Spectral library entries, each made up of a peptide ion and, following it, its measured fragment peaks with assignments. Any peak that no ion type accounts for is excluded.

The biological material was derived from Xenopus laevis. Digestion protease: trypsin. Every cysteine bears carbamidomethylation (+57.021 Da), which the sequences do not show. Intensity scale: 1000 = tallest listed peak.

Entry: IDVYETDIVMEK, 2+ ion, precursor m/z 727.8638
84.080,51 <Imm-K-NH3>;
86.097,507 <Imm-L/I>;
104.051,46 <Imm-M>;
129.105,110 <y1-H2O+>;
130.088,56 <y1-NH3+>;
136.075,358 <Imm-Y>;
147.111,141 <y1+>;
187.109,128 <int. DV-CO>;
201.124,481 <a2+>;
213.161,46 <int. IV>;
215.104,69 <int. DV>;
217.082,74 <int. TD>;
229.119,1000 <b2+>;
231.119,84 <int. VM>;
233.094,51 <int. ME-CO>;
235.145,309 <int. VY-CO>;
258.144,271 <y2-H2O+>;
261.088,89 <int. ME>;
263.141,77 <int. VY>;
265.117,178 <int. YE-CO>;
276.154,183 <y2+>;
293.116,283 <int. YE>;
328.185,212 <b3+>;
330.169,221 <int. TDI>;
346.126,179 <int. ETD>;
378.160,44 <int. DVY>;
394.166,71 <int. YET>;
407.196,597 <y3+>;
429.240,110 <int. TDIV>;
459.203,48 <int. ETDI>;
506.261,172 <y4+>;
509.189,155 <int. YETD>;
619.345,76 <y5+>;
734.396,78 <y6+>;
835.423,176 <y7+>;
836.357,45 <b7+>;
946.472,85 <y8-H2O+>;
964.474,89 <y8+>;
1127.533,176 <y9+>;
1341.623,67 <y11+>
Certainty: firm, 99%